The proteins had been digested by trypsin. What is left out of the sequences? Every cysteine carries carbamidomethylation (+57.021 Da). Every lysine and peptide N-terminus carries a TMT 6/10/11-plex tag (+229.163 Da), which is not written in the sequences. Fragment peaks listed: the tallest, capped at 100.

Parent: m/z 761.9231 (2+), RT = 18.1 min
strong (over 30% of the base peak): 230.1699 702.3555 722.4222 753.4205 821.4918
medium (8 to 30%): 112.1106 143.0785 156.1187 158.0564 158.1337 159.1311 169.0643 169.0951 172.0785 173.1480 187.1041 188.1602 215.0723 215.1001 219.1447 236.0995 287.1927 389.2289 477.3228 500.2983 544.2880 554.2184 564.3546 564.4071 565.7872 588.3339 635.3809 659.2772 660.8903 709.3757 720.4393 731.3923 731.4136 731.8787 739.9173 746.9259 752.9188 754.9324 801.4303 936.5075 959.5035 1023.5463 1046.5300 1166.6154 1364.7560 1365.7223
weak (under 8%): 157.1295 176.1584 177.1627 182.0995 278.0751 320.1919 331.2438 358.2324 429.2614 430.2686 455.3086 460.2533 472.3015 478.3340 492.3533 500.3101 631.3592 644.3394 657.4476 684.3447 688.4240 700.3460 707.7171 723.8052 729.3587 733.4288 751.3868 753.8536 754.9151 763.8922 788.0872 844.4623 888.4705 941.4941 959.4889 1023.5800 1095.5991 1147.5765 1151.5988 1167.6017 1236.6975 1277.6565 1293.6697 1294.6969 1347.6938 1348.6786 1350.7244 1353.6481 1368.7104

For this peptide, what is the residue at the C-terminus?
K, lysine.

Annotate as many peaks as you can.
477.3228 → y2 +TK
564.3546 → y3 +S
635.3809 → y4 +A
722.4222 → y5 +S
821.4918 → y6 +V
936.5075 → y7 +D
1023.5463 → y8 +S
287.1927 → b1 +G
358.2324 → b2 +A
429.2614 → b3 +A
500.2983 → b4 +A
702.3555 → b6 +SD
801.4303 → b7 +V
888.4705 → b8 +S
959.5035 → b9 +A
1046.5300 → b10 +S
1147.5765 → b11 +T
460.2533 → y7-NH3++
684.3447 → b6-H2O
941.4941 → b9-H2O
752.9188 → precursor-H2O++
753.4205 → precursor-NH3++
230.1699 → whole tag

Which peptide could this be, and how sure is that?
GAAASDVSASTK (99%)